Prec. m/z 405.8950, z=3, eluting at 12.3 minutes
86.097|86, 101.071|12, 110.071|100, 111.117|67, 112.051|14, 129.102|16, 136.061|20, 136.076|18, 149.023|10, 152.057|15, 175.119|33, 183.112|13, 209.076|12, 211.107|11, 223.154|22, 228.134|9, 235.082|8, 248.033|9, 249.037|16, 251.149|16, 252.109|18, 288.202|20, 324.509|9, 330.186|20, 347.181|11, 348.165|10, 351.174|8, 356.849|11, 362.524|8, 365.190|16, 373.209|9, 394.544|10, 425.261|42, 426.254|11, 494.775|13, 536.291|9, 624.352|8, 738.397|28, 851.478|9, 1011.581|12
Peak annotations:
175.12: y(1) +R
288.20: y(2) +L
425.26: y(3) +H
624.35: y(5) +AQ
738.40: y(6) +N
851.48: y(7) +I
494.78: y(8)(2+) +H
330.19: y(8)(3+)
228.13: b(2) +LN
365.19: b(3) +H
536.29: y(4)-NH3
211.11: b(2)-NH3
347.18: b(3)-H2O
348.17: b(3)-NH3
223.15: int. HI-CO
251.15: int. HI
252.11: int. NH
86.10: Imm-L/I
101.07: Imm-Q
110.07: Imm-H
Best match: LNHINAQHLR [firm]
Modified residues: none
Calculated monoisotopic mass: 1214.6632 Da
Matched intensity: 62%
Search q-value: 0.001
Protein: Glutamate--tRNA ligase (gltX, Q9A721)
Position in protein: 306-315
Stretches of unproven order: L1-N2, A6-Q7

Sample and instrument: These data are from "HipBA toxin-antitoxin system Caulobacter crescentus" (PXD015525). Taxonomy: Caulobacter vibrioides NA1000. Experimental condition: strain: NA1000; material: cells; genotype: wild type; time: exponential phase; medium: PYE; extract: SCX fraction, IMAC phosphopeptide enrichment. Protein digestion was performed with trypsin. Acquisition: HCD on Q Exactive.